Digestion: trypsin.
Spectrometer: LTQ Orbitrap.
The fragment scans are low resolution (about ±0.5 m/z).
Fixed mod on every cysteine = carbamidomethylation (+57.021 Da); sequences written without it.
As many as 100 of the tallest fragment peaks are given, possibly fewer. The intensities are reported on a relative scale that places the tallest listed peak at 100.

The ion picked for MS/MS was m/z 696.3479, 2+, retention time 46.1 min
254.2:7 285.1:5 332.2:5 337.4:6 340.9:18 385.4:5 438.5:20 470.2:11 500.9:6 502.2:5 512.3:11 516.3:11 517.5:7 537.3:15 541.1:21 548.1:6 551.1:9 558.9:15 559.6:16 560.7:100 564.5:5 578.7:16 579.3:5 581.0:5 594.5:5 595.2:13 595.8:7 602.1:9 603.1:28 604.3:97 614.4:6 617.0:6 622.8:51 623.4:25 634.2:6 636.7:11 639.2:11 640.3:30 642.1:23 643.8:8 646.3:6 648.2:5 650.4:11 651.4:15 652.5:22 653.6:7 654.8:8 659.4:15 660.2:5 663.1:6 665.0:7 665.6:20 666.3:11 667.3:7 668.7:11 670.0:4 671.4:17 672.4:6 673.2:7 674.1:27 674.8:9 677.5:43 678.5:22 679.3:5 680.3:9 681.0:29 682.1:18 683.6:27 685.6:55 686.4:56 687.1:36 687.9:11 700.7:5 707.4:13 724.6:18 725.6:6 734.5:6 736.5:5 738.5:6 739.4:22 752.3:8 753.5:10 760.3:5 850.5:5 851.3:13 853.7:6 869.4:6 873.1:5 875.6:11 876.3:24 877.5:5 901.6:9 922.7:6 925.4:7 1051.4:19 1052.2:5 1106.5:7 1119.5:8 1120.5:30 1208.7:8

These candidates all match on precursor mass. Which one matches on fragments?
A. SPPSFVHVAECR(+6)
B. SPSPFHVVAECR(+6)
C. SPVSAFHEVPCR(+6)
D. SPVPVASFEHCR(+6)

B fits best.

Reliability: 99%
Fragment annotation: 470.2 = y3, 512.3 = y8 2+, 541.1 = y4, 560.7 = y9 2+, 604.3 = y10 2+, 640.3 = y5, 687.1 = precursor-H2O 2+, 739.4 = y6, 752.3 = b7, 851.3 = b8, 876.3 = y7, 877.5 = y7 isotope, 1051.4 = b10, 1052.2 = b10 isotope, 1120.5 = y9